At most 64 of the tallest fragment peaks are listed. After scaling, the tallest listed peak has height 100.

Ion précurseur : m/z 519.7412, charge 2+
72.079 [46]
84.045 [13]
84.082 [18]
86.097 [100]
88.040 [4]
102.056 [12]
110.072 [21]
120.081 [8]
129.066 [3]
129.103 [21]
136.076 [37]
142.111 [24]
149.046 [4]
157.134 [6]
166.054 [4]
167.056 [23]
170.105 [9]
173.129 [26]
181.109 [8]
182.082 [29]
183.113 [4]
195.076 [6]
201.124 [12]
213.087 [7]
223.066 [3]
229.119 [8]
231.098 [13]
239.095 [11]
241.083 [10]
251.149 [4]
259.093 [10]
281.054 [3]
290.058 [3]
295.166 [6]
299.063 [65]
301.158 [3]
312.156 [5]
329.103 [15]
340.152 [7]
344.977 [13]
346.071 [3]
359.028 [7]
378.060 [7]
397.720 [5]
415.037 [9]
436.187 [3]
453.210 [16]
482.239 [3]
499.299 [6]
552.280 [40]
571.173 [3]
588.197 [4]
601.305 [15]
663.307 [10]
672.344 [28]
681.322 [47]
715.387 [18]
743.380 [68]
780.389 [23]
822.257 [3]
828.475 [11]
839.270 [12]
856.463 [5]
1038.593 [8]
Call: EEVEVRDY (99%)
Modifications: none | Chemical formula: C44H67N11O18 | Monoisotopic mass: 1037.4666 Da | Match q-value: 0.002 | From protein: ATP-dependent RNA helicase SUPV3L1, mitochondrial (SUPV3L1, Q8IYB8) | Position in protein: 338-345 | Species: Homo sapiens
What each peak is:
ion	m/z
imm V	72.079
imm E-H2O	84.045
imm D	88.040
a1	102.056
imm Y	136.076
y1	182.082
a2	231.098
b2-H2O	241.083
b2	259.093
b3-H2O	340.152
y3-NH3	436.187
y3	453.210
y4	552.280
y5-H2O	663.307
y5	681.322
y6	780.389

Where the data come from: The biological source of the sample is Homo sapiens. No protease was added before measurement. Which instrument? orbitrap.